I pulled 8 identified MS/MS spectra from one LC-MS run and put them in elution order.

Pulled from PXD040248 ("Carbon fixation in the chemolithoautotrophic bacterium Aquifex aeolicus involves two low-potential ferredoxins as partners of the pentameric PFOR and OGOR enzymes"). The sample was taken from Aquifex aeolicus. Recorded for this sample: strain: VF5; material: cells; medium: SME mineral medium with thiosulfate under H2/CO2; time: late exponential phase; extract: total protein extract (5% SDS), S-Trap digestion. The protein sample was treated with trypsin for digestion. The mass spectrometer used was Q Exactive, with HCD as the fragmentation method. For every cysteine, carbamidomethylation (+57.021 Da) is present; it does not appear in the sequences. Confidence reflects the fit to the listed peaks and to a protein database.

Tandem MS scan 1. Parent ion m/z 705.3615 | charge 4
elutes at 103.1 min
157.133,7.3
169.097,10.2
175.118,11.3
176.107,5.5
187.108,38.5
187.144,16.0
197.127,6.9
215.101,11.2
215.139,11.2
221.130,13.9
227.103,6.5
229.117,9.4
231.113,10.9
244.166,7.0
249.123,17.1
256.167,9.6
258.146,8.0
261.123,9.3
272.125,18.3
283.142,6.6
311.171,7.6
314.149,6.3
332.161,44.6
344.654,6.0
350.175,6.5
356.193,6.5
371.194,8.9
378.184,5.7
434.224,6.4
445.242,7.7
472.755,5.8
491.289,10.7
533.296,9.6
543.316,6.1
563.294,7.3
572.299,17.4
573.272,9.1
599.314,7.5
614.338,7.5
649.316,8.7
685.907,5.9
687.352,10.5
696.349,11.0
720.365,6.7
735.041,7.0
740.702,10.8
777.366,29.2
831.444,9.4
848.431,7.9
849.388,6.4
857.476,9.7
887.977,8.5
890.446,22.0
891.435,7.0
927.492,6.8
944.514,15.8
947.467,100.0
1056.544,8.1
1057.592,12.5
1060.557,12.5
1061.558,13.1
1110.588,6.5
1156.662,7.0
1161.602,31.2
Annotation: 543.316 y5, 857.476 y8 +GEK, 944.514 y9 +S, 472.755 y9²⁺, 1057.592 y10 +I, 1156.662 y11 +V, 887.977 y17²⁺, 740.702 y21³⁺, 215.101 b2 +DV, 272.125 b3 +G, 371.194 b4 +V, 599.314 b6 +VE, 696.349 b7 +P, 258.146 y2-H2O, 927.492 y9-NH3, 187.108 a2, 256.167 VGV internal, 283.142 PAN internal
Possible sequences:
1) DVGVVEPANYNSSTQTVISGEKPAVEK (prob. 90%)

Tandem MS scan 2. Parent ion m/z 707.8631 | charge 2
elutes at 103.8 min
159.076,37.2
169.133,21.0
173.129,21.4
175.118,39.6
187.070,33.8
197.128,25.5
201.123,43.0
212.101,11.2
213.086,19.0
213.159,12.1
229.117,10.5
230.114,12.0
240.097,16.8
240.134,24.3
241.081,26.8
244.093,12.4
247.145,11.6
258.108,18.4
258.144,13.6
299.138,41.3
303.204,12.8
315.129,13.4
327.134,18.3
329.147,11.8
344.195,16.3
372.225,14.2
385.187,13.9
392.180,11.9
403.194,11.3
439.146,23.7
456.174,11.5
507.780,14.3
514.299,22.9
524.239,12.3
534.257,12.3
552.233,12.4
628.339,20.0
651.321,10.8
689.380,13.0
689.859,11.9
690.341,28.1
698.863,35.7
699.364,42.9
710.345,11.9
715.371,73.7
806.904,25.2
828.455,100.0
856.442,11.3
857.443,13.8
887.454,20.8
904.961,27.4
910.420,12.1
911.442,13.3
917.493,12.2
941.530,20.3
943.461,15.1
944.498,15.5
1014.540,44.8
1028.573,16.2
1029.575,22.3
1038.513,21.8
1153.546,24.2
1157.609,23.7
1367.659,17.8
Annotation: 175.118 y1 +R, 514.299 y4 +PLE, 628.339 y5 +N, 715.371 y6 +S, 828.455 y7 +L, 941.530 y8 +I, 1028.573 y9 +S, 1157.609 y10 +E, 258.108 b2 +QE, 240.097 b2-H2O, 241.081 b2-NH3, 456.174 b4-H2O, 230.114 a2
Possible sequences:
1) QEESILSNPLER (prob. 99%)

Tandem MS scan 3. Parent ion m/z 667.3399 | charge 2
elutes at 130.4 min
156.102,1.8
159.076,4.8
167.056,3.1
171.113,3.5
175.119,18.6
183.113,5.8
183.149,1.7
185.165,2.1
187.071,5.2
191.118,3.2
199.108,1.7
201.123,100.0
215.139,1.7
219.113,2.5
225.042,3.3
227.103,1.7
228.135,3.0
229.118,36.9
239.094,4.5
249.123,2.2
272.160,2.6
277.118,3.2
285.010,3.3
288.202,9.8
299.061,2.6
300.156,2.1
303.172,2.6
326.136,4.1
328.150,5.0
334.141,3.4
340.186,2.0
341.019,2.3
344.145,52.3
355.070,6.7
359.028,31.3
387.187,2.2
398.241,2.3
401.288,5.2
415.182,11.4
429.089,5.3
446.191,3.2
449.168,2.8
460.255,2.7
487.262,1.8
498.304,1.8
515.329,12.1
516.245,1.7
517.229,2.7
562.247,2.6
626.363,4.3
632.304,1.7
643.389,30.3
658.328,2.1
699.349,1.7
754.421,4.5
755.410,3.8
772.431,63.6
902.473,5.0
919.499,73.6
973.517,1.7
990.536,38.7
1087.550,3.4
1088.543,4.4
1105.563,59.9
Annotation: 175.119 y1 +R, 288.202 y2 +I, 401.288 y3 +L, 515.329 y4 +N, 643.389 y5 +Q, 772.431 y6 +E, 919.499 y7 +F, 460.255 y7²⁺, 990.536 y8 +A, 1105.563 y9 +D, 229.118 b2 +DL, 344.145 b3 +D, 415.182 b4 +A, 562.247 b5 +F, 498.304 y4-NH3, 626.363 y5-NH3, 754.421 y6-H2O, 755.410 y6-NH3, 902.473 y7-NH3, 973.517 y8-NH3, 487.262 y8-NH3²⁺, 1087.550 y9-H2O, 1088.543 y9-NH3, 326.136 b3-H2O, 201.123 a2, 387.187 a4, 159.076 DA-CO internal, 187.071 DA internal, 191.118 AF-CO internal, 219.113 AF internal, 228.135 NL internal, 249.123 FE-CO internal, 277.118 FE internal, 300.156 LDA internal, 334.141 DAF internal
Possible sequences:
1) DLDAFEQNLIR (prob. 99%)

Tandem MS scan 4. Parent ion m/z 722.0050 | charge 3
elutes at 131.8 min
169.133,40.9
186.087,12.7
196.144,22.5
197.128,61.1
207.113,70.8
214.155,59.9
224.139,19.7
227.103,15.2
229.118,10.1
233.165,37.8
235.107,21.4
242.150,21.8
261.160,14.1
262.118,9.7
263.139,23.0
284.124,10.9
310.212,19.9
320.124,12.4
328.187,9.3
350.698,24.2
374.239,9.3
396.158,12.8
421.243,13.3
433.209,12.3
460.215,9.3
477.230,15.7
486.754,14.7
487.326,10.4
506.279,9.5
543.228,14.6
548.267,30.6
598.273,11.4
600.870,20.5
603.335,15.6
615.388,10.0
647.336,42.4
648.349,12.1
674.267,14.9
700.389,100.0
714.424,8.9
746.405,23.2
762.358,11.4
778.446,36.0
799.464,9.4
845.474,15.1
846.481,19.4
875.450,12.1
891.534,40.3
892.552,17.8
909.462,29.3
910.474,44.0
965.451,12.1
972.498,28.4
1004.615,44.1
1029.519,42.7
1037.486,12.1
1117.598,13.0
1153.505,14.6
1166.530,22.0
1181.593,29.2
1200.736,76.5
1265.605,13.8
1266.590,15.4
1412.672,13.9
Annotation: 647.336 y6, 762.358 y7 +D, 1037.486 y9 +QF, 1166.530 y10 +E, 1265.605 y11 +V, 1412.672 y12 +F, 965.451 y17²⁺, 235.107 b2 +SF, 207.113 a2
Possible sequences:
1) SFFNAGQFVEQFDDEGAKK (prob. 90%)
Probable co-eluting peptide: QLPVILYQIQVK (2+, m/z 721.44): 242.150 b2, 374.239 y3, 487.326 y4, 778.446 y6, 891.534 y7, 1004.615 y8, 1200.736 y10

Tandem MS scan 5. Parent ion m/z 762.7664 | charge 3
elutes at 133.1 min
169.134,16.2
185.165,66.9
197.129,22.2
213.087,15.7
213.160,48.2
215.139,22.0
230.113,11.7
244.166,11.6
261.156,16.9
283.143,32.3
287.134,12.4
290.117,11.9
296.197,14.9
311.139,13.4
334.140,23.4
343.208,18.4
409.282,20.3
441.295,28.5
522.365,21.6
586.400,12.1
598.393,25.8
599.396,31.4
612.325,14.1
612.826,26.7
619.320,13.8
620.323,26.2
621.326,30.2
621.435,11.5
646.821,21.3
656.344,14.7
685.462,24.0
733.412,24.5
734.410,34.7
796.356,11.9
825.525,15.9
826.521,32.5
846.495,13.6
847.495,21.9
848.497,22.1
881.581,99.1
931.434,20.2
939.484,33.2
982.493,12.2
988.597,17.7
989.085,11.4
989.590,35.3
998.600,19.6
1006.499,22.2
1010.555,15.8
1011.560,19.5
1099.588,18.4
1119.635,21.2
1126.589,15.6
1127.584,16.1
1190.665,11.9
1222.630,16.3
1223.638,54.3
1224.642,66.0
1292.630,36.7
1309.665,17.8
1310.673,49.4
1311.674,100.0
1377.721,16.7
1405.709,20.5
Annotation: 261.156 y2 +NK, 586.400 y5 +LLV, 685.462 y6 +V, 881.581 y8 +PV, 441.295 y8²⁺, 311.139 b2 +YF, 796.356 b6, 1006.499 b8 +PI, 1292.630 b11 +TQG, 646.821 b11²⁺, 1405.709 b12 +L, 283.143 a2, 1377.721 a12, 287.134 TQG internal, 296.197 PVV internal, 409.282 LPVV internal, 522.365 PVVLL internal, 621.435 PVVLLV internal
Possible sequences:
1) YFAEREPITQGLPVVLLVNK (prob. 90%)

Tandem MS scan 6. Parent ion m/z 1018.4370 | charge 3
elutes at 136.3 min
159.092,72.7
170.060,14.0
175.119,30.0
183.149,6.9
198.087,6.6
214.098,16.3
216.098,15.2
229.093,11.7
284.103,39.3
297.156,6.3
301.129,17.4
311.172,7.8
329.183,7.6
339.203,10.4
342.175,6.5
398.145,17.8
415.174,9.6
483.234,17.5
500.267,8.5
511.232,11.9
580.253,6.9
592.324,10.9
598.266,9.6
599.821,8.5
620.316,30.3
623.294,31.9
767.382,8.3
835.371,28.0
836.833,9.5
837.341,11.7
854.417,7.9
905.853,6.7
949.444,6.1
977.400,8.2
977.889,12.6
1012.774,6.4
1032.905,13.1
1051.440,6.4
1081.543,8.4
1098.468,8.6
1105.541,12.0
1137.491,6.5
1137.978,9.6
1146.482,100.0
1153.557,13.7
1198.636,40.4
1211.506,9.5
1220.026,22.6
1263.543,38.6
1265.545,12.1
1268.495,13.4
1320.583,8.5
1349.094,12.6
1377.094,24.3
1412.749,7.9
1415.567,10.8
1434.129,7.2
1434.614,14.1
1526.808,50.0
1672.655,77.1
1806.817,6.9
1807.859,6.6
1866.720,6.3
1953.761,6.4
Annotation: 175.119 y1 +R, 623.294 y4 +FWD, 835.371 y6 +PD, 1051.440 y8 +SE, 1268.495 y10 +GC, 1415.567 y11 +F, 1672.655 y13 +PC, 836.833 y13²⁺, 1866.720 y15 +GH, 1953.761 y16 +S, 977.400 y16²⁺, 1146.482 y19²⁺ +PIQ, 1220.026 y20²⁺ +F, 1263.543 y21²⁺ +S, 1377.094 y24²⁺ +GGL, 1434.129 y25²⁺ +N, 301.129 b2 +WN, 415.174 b4 +GG, 1032.905 y17-NH3²⁺, 1137.491 y19-H2O²⁺, 1137.978 y19-NH3²⁺, 1211.506 y20-NH3²⁺, 284.103 b2-NH3, 398.145 b4-NH3, 511.232 b5-NH3, 598.266 b6-NH3, 1012.774 precursor-NH3³⁺, 198.087 QS-H2O internal, 216.098 QS internal, 229.093 NGG internal, 311.172 IQS-H2O internal, 329.183 IQS internal, 339.203 PIQ internal, 342.175 NGGL internal, 620.316 PIQSGH internal, 159.092 immonium W, 837.341 y13²⁺ iso1
Possible sequences:
1) WNGGLSFPIQSGHPCFGCSEPDFWDR (prob. 99%)

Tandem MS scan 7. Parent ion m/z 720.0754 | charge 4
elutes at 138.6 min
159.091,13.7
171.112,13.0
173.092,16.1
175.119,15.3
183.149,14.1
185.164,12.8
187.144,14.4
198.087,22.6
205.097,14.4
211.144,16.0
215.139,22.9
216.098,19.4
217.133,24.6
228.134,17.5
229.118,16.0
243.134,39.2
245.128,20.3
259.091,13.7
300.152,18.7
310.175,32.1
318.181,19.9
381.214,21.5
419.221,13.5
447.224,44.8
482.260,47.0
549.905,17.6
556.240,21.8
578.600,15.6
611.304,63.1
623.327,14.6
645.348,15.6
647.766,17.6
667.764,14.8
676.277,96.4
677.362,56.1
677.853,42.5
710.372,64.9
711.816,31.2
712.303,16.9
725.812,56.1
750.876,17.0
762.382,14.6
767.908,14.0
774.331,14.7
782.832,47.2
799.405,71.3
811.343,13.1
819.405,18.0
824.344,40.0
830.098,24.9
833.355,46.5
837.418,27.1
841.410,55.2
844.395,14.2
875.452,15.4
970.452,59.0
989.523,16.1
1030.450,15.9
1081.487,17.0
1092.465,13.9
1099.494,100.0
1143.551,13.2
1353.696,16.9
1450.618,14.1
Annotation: 310.175 y2 +YK, 381.214 y3 +A, 482.260 y4 +T, 611.304 y5 +E, 710.372 y6 +V, 841.410 y7 +M, 970.452 y8 +E, 1099.494 y9 +E, 1092.465 b9, 647.766 b11²⁺ +SD, 676.277 b12²⁺ +G, 1450.618 b13 +V, 725.812 b13²⁺, 782.832 b14²⁺ +N, 833.355 b15²⁺ +T, 1081.487 y9-H2O, 774.331 b7-H2O, 667.764 b12-NH3²⁺, 824.344 b15-H2O²⁺, 173.092 TA internal, 187.144 TL-CO internal, 198.087 TN-H2O internal, 215.139 TL internal, 216.098 TN internal, 229.118 DL internal, 243.134 LE internal, 259.091 EE internal, 159.091 immonium W
Possible sequences:
1) GDLHMHTNWSDGVNTLEEMVETAYK (prob. 99%)

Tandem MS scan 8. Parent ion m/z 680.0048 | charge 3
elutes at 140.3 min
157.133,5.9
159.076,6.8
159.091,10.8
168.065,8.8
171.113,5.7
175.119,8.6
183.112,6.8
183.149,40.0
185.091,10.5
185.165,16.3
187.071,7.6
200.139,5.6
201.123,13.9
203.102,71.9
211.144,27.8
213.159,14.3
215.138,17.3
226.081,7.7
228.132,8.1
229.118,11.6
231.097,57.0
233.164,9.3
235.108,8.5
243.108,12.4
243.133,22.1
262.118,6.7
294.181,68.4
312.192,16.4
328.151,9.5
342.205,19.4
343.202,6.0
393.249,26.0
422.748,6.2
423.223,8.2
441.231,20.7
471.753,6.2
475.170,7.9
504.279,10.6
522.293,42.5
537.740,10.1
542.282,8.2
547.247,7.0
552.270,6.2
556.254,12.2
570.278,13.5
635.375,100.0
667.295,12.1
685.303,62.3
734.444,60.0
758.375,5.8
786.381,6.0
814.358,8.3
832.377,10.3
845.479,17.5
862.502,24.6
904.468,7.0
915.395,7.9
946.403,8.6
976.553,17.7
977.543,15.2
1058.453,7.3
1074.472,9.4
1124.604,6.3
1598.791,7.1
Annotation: 294.181 y2 +FK, 393.249 y3 +V, 522.293 y4 +E, 635.375 y5 +I, 734.444 y6 +V, 862.502 y7 +Q, 976.553 y8 +N, 231.097 b2 +TE, 328.151 b3 +P, 441.231 b4 +L, 542.282 b5 +T, 915.395 b8 +EED, 504.279 y4-H2O, 845.479 y7-NH3, 422.748 y7-H2O²⁺, 423.223 b4-H2O, 203.102 a2, 183.149 PL-CO internal, 185.165 VI-CO internal, 200.139 QV-CO internal, 201.123 EV-CO internal, 211.144 PL internal, 213.159 VI internal, 215.138 LT internal, 228.132 QV internal, 229.118 EV internal, 243.108 NQ internal, 243.133 IE internal, 262.118 FN internal, 312.192 PLT internal, 342.205 VIE internal, 475.170 TEED internal, 570.278 PLTEE internal, 685.303 PLTEED internal
Possible sequences:
1) TEPLTEEDFNQVIEVFK (prob. 99%)